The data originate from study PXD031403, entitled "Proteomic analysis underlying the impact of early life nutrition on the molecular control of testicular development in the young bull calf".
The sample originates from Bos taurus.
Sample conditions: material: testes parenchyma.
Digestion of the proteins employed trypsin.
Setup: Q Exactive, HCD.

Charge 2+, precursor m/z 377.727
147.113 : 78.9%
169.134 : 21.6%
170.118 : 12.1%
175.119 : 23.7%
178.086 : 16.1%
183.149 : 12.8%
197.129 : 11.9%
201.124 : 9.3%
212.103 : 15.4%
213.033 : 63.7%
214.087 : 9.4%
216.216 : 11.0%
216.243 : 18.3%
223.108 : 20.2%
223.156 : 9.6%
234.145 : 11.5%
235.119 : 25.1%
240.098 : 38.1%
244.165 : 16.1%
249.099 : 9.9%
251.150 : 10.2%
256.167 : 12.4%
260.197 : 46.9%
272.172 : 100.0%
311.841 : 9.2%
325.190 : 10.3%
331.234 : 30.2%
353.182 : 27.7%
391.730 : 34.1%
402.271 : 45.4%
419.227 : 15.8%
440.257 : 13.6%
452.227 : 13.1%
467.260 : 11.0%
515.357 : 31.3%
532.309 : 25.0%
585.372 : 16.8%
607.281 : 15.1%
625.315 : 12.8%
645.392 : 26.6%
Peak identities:
mz,ion
147.113,y1
260.197,y2
402.271,y4
240.098,b2
515.357,y5
331.234,y3
353.182,b3
212.103,a2
256.167,internal-IAA
325.190,a3
Peptide candidates: {"[Gln->pyro-Glu]-QQIAALK": 0.99}
Modified residues: cyclisation to pyroglutamate on the N-terminus
Calculated monoisotopic mass: 753.4385 Da
Intensity explained: 36%
From protein: Poly [ADP-ribose] polymerase (PARP3, A0ABI0NT85)
Organism: Bos taurus
Precursor neutral mass: 753.439 Da
Order not shown by the fragments: Q1-Q2